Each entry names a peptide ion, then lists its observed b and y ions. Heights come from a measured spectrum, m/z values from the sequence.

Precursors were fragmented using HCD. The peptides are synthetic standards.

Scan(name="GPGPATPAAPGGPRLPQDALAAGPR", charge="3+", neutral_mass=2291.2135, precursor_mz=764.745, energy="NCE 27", mass_to_charge=[155.081,175.119,212.103,272.172,309.156,380.193,400.230,471.267,481.241,649.330,655.389,720.367,786.934,819.423,822.452,857.971,898.474,906.497,957.021,992.540,995.527,1041.066,1069.577], h=[49,7,28,5,31,70,21,5,128,15,47,22,151,11,51,30,14,1000,176,48,12,35,142], label=["b2","y1","b3","y2","b4","b5","y4","y5","b6","b8","y7","b9","y16++","b18++","y17++","y18++","y9","y19++","y20++","y21++","y10","y22++","y23++"])

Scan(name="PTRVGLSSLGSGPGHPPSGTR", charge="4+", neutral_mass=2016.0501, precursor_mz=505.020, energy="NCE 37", mass_to_charge=[175.119,199.108,256.153,259.140,302.491,307.666,312.695,333.188,355.209,356.211,376.196,399.727,404.707,420.220,453.233,456.269,481.744,511.299,517.273,525.260,553.771,610.313,614.326,624.383,640.673,653.829,711.415,751.385,798.447,808.406,905.459,911.531,962.480,968.552,1112.606,1266.680], h=[41,9,21,26,26,133,27,11,34,33,47,21,8,23,78,6,82,59,201,57,227,28,1000,91,8,19,75,42,192,42,21,10,16,13,9,11], label=["y1","b2","b5++","y5++","y9+++","y6++","b6++","y3","b3","b7++","y7++","b8++","y8++","y4","y9++","b9++","y10++","b5","y5","y11++","y12++","y13++","y6","b6","y20+++","y14++","b7","y7","b8","y8","y9","b9","y10","b10","b12","b14"])

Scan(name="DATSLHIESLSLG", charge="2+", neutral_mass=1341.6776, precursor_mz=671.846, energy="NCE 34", mass_to_charge=[187.071,189.123,276.155,288.119,488.235,577.788,625.294,738.378,867.421,954.453,1067.537,1154.569], h=[329,1000,142,93,37,44,601,542,486,439,112,301], label=["b2","y2","y3","b3","b5","b11++","b6","b7","b8","b9","b10","b11"])

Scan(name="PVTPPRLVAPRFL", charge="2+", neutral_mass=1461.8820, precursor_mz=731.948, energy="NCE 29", mass_to_charge=[132.102,197.128,279.170,298.176,408.261,435.271,532.324,583.364,592.867,603.361,633.888,648.383,666.401,683.422,702.430,761.467,815.514,931.572], h=[30,599,102,458,133,67,136,546,1000,107,204,56,351,33,135,43,118,334], label=["y1","b2","y2","b3","y7++","y3","y4","y10++","b11++","y5","y11++","b6","b12++","y12++","y6","b7","y7","b9"])

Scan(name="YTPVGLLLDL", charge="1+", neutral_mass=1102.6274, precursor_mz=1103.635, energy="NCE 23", mass_to_charge=[461.239,631.345,643.403,744.429,839.524,857.513,972.540], h=[87,234,84,416,1000,590,662], label=["b4","b6","y6","b7","y8","b8","b9"])

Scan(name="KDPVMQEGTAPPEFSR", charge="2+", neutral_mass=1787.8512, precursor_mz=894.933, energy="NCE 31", mass_to_charge=[175.119,244.129,262.151,409.219,440.250,571.291,635.315,699.349,732.367,764.361,773.372,803.405,828.392,830.885,885.413,904.452,961.474,986.461,1057.498,1090.516,1218.575,1349.615,1448.684,1545.737,1660.764], h=[80,186,36,117,93,98,90,47,1000,99,389,295,83,35,122,165,603,48,180,430,456,549,112,217,60], label=["y1","b2","y2","y3","b4","b5","y5","b6","y6","b14++","y14++","y7","b7","y15++","b8","y8","y9","b9","b10","y10","y11","y12","y13","y14","y15"])

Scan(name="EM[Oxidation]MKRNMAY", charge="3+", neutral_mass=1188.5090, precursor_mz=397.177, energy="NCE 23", mass_to_charge=[182.081,253.118,277.085,391.703,457.223,469.206,504.725,530.740,654.303], h=[1000,113,35,25,147,39,231,75,7], label=["y1","y2","b2","y6++","y7++","b7++","b8++","y8++","y5"])

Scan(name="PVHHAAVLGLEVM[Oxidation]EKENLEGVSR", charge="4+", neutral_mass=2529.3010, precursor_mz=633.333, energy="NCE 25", mass_to_charge=[175.119,197.128,262.151,271.645,307.164,330.687,334.187,356.698,361.219,413.240,418.241,441.751,469.570,471.246,498.293,516.278,542.283,543.292,547.283,550.279,562.814,569.286,580.799,586.307,606.980,612.348,613.320,654.317,660.367,703.851,712.389,750.387,768.372,774.410,778.734,824.914,853.425,882.494,903.453,909.967,935.978,959.501,995.578], h=[38,49,85,88,325,25,38,616,43,443,357,563,78,52,269,68,60,30,337,85,433,62,86,31,140,93,362,444,49,558,458,277,567,73,47,193,1000,176,46,281,162,63,85], label=["y1","b2","y2","b5++","b6++","y6++","b3","b7++","y3","b8++","y4","b9++","y12+++","b4","b10++","y9++","b5","b15+++","y5","y14+++","b11++","y15+++","y10++","b16+++","y16+++","b12++","b6","y11++","y6","y12++","b7","b14++","y13++","y7","y21+++","y14++","y15++","b9","y8","y16++","b17++","y17++","b10"])

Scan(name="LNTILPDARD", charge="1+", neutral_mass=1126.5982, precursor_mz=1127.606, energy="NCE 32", mass_to_charge=[290.146,329.182,361.183,442.266,555.350,573.263,994.568], h=[59,186,1000,114,43,131,132], label=["y2","b3","y3","b4","b5","y5","b9"])

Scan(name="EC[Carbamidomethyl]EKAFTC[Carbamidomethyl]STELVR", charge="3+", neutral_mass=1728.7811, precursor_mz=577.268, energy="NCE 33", mass_to_charge=[175.119,274.187,290.081,387.271,516.314,617.362,618.255,656.340,704.394,720.861,765.324,864.424,1112.541,1183.578], h=[499,116,92,396,563,619,61,37,1000,39,45,414,72,58], label=["y1","y2","b2","y3","y4","y5","b5","y11++","y6","y12++","b6","y7","y9","y10"])